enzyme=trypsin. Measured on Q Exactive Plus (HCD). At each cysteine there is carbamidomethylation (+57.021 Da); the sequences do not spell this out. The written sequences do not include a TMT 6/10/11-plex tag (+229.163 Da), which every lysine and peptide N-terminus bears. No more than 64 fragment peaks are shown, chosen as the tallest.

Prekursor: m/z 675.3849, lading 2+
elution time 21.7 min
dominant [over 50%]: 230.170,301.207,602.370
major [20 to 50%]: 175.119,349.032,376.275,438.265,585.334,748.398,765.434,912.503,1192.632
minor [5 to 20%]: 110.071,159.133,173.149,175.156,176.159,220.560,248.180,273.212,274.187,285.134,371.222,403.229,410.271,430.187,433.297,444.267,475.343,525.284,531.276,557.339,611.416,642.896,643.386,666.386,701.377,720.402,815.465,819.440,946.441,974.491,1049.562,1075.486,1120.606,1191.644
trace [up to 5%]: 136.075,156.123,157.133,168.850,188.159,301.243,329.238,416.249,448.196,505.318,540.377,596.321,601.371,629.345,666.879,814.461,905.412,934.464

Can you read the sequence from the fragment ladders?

Precursor m/z = 675.3849, charge = 2+, neutral mass = 1348.755 Da.

The y series goes from the C-terminus, and its starting value is water plus a proton (19.018):
y1 376.275: +357.257 = K(+229.16)
y2 505.318: +129.043 = E
y3 602.370: +97.052 = P
y4 765.434: +163.064 = Y
y5 912.503: +147.069 = F
y6 1049.562: +137.059 = H
MH+ exceeds the last y ion by 300.20, corresponding to A with the terminal +229.16

From the N-terminus, the b series, with one proton (1.007) as its origin:
b1 301.207: +300.200 = A with the terminal +229.16
b2 438.265: +137.058 = H
b3 585.334: +147.069 = F
b4 748.398: +163.064 = Y
b6 974.491: +226.093 = a gap that fits E + P (order open)
The last b ion falls 357.26 short of MH+ minus water, which corresponds to K(+229.16)

AHFYPEK, calculated mass 1348.755 Da, is the peptide that was matched.

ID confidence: 0.99
Annotated peaks: 376.275 is y1+ | 505.318 is y2+ | 602.370 is y3+ | 765.434 is y4+ | 912.503 is y5+ | 1049.562 is y6+ | 525.284 is y6++ | 301.207 is b1+ | 438.265 is b2+ | 585.334 is b3+ | 748.398 is b4+ | 974.491 is b6+ | 273.212 is a1+ | 410.271 is a2+ | 557.339 is a3+ | 720.402 is a4+ | 285.134 is internal HF | 448.196 is internal HFY | 110.071 is imm H | 136.075 is imm Y | 230.170 is tag ion